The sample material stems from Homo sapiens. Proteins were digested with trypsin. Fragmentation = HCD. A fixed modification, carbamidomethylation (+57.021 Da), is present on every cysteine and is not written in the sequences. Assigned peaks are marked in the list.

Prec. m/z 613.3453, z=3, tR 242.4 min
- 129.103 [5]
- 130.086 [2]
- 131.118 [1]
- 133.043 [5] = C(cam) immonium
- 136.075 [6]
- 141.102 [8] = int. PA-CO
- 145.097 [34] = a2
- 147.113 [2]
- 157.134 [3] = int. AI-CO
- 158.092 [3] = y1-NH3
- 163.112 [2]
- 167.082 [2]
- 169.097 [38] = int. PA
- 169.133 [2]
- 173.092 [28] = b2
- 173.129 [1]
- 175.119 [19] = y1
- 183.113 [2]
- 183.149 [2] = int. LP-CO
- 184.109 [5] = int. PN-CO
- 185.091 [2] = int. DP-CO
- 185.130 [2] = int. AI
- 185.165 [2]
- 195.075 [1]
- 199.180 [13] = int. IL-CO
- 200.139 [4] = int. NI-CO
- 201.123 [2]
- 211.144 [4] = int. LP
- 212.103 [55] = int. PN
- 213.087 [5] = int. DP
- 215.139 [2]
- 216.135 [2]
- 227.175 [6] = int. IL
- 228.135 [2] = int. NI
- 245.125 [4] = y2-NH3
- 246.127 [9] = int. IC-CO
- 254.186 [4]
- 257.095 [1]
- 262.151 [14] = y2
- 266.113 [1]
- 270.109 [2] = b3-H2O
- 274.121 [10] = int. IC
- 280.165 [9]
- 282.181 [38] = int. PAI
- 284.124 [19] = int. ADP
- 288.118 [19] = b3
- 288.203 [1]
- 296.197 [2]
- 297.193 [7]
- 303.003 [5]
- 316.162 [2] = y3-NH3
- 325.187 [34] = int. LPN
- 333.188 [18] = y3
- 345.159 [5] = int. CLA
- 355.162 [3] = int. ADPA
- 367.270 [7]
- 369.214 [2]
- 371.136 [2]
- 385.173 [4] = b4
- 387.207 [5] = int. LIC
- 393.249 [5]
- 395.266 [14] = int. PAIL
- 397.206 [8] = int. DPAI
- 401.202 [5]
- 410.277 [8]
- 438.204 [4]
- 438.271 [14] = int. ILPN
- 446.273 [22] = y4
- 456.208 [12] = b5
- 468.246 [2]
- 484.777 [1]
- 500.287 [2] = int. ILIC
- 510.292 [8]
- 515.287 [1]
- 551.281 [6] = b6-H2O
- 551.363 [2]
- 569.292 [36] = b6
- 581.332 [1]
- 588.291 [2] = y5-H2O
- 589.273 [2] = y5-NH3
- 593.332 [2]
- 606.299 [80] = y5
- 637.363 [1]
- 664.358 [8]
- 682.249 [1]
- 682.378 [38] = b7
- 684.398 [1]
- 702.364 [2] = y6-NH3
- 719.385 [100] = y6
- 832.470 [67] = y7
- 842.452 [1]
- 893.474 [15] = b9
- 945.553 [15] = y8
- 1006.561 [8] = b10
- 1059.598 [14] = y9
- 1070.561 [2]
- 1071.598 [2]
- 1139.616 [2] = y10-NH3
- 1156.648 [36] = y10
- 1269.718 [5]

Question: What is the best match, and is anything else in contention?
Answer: TADPAILPNILICLASR
Certainty: 99%

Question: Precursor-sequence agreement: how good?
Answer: theoretical_mz=613.3450; error=+0.5 ppm.

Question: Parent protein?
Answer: Schlafen family member 13 (SLFN13, Q68D06), residues 872 to 888.

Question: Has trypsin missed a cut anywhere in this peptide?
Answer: No site was missed.

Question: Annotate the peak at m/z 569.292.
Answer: The ion b6 gives the peak at m/z 569.292; it corresponds to the first 6 residues (TADPAI), charge 1+.